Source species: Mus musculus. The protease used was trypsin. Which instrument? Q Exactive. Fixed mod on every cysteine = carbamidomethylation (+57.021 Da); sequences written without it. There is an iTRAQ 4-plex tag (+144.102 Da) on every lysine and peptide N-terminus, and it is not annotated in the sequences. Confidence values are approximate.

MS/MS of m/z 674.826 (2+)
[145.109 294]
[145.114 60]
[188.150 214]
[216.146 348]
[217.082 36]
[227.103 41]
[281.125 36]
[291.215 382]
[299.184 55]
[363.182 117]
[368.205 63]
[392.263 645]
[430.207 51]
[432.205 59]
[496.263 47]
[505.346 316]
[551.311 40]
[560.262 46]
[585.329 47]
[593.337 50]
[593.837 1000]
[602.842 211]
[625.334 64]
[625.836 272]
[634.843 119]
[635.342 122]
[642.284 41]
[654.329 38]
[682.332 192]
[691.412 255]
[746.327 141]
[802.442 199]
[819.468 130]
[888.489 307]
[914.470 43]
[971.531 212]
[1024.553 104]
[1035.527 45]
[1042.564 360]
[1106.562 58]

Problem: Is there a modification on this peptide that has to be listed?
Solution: Yes, the peptide bears oxidation on M2 and phosphorylation on S3.

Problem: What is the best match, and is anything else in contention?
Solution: AM(+15.99)S(+79.97)QGEITK [99%]

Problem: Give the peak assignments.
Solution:
392.263 → y2
291.215 → y1
216.146 → b1
505.346 → y3
888.489 → y7-H3PO4
145.109 → cleaved tag
625.836 → precursor-H3PO4++
691.412 → y5
188.150 → a1
802.442 → y6-NH3
746.327 → b6-H3PO4
819.468 → y6
363.182 → b2
432.205 → b3-H3PO4
299.184 → b2-CH4SO
560.262 → b4-H3PO4
1035.527 → y8-H3PO4

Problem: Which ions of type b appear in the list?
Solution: b1 and b2.

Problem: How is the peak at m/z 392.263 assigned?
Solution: m/z 392.263 is identified as y2, representing the last 2 residues (TK), charge 1+.

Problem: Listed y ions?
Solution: y1, y2, y3, y5 and y6.